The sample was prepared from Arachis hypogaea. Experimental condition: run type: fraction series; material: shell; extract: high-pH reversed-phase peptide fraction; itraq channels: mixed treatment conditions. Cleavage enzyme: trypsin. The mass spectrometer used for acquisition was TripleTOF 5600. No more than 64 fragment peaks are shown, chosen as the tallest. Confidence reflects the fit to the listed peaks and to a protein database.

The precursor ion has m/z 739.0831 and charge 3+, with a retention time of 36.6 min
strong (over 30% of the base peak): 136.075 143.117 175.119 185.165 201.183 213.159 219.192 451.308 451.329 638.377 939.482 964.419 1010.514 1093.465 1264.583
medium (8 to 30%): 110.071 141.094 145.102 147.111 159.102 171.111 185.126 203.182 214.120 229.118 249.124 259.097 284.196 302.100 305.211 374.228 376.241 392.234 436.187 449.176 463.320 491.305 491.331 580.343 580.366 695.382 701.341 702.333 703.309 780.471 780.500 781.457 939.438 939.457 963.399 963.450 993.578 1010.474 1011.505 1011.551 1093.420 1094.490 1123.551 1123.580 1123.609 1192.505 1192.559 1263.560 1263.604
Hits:
#1 (+304.21)-SVFGEDALVNVSIEK(+304.21) 0.99
Mods: an iTRAQ 8-plex tag on the N-terminus and an iTRAQ 8-plex tag on K15
Formula: C85[13C]14H163N23[15N]2O31
Precursor error: -3.7 ppm
Bond coverage: 10 of 14
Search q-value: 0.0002
Observed mass: 2214.227 Da
Residues whose order the peaks leave open: G4-D6, N10-V11, S12-I13
Marked peaks: 305.21 intact tag, 392.23 b1, 451.31 y1, 463.32 a2, 491.31 b2, 580.37 y2, 638.38 b3, 780.47 y4, 939.48 b6, 993.58 y6, 1010.51 b7, 1123.58 b8